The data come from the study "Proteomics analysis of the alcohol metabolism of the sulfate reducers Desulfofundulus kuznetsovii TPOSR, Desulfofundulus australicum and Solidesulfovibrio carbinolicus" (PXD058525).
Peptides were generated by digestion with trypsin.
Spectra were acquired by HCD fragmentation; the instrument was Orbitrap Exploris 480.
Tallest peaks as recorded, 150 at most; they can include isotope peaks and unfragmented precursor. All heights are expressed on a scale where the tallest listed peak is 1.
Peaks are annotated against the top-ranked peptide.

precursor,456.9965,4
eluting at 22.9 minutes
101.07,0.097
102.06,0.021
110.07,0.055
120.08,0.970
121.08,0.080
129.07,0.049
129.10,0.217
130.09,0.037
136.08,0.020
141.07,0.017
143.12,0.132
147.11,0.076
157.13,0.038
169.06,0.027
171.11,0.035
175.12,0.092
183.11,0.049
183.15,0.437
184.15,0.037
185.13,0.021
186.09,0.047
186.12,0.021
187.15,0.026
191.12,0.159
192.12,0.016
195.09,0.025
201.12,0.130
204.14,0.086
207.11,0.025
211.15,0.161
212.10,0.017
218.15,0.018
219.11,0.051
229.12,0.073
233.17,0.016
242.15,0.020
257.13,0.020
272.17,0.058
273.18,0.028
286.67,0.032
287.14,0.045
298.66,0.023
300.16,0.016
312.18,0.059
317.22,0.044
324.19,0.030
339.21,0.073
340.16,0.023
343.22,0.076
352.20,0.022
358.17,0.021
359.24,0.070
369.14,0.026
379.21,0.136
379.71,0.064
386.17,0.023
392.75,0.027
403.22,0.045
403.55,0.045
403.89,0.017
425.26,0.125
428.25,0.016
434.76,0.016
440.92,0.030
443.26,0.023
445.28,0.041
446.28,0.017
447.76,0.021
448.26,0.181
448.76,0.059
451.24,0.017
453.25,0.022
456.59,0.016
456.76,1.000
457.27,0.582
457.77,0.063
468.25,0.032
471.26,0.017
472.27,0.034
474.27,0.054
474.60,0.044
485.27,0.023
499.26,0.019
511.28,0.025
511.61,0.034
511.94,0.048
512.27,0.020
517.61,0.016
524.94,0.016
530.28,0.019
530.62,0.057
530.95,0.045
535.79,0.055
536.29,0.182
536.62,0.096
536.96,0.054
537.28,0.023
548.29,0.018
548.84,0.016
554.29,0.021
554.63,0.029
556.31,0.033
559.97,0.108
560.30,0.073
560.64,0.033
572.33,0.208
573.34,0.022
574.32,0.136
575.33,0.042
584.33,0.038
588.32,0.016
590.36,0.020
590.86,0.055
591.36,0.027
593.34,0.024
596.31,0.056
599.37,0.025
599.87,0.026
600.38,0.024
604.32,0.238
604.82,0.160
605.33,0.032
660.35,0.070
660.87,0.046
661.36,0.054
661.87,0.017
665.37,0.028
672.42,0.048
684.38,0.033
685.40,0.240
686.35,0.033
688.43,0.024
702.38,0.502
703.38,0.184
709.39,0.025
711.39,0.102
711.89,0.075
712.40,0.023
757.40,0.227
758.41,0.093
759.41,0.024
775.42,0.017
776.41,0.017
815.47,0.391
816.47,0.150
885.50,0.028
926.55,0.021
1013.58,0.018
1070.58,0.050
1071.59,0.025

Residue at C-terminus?
That is arginine (R).

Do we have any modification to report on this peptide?
No, nothing to report.

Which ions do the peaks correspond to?
| m/z | ion |
|---|---|
| 101.07 | imm. Q |
| 110.07 | imm. H |
| 120.08 | imm. F |
| 121.08 | imm. F iso1 |
| 129.07 | int(AG) |
| 157.13 | int(LA-CO) |
| 175.12 | y1 |
| 185.13 | int(LA) |
| 186.09 | int(GQ) |
| 191.12 | a2 |
| 192.12 | a2 iso1 |
| 195.09 | int(HG) |
| 201.12 | int(DL-CO) |
| 219.11 | b2 |
| 229.12 | int(DL) |
| 257.13 | int(AGQ) |
| 287.14 | int(GQT) |
| 300.16 | int(DLA) |
| 352.20 | int(TIH) |
| 358.17 | int(AGQT) |
| 359.24 | y3 |
| 379.21 | y6^2 |
| 379.71 | y6^2 iso1 |
| 403.22 | y10^3 |
| 403.55 | y10^3 iso1 |
| 403.89 | y10^3 iso2 |
| 440.92 | y11^3 |
| 451.24 | b12^3 |
| 474.27 | y4 |
| 474.60 | y12^3 |
| 535.79 | y9^2 |
| 536.29 | y14^3 |
| 536.62 | y14^3 iso1 |
| 536.96 | y14^3 iso2 |
| 559.97 | y15^3 |
| 560.30 | y15^3 iso1 |
| 560.64 | y15^3 iso2 |
| 604.32 | y10^2 |
| 604.82 | y10^2 iso1 |
| 660.35 | y5 |
| 660.87 | y11^2 |
| 702.38 | y12-H2O^2 |
| 711.39 | y12^2 |
| 711.89 | y12^2 iso1 |
| 712.40 | y12^2 iso2 |
| 757.40 | y6 |
| 758.41 | y6 iso1 |
| 759.41 | y6 iso2 |
| 775.42 | y13^2 |
| 885.50 | y7 |
| 1070.58 | y9 |
| 1071.59 | y9 iso1 |

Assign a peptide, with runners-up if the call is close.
{"FAGQTIHGQKPWDLAR": "99%"}

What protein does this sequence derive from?
ABC transporter ATP-binding protein (C3Y92_10920, A0A4P6HLW9, Solidesulfovibrio carbinolicus), residues 63 to 78.

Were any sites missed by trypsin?
None were missed.

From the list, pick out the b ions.
b2 and b12.